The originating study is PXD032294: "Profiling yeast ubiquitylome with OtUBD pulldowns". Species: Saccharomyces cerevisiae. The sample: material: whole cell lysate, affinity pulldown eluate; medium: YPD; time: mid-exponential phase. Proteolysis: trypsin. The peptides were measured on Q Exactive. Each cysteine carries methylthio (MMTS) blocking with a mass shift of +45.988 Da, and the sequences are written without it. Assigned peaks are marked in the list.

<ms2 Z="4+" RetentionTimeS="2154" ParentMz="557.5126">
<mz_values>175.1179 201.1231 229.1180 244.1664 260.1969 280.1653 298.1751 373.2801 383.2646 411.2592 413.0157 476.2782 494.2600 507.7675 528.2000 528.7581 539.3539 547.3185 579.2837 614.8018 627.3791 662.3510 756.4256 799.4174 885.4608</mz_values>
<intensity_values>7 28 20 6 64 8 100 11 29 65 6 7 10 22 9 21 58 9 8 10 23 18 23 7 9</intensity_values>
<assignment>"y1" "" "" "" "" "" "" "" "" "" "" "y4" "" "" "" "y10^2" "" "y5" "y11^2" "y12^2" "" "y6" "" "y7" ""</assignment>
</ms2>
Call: KEEQQNNQATAGEHDASITR, 90%
Formula: C88H143N31O37 | Calculated monoisotopic mass: 2226.0261 Da | Mass error: -2.2 ppm | Bonds covered: 8 of 19 | Measured neutral mass: 2226.021 Da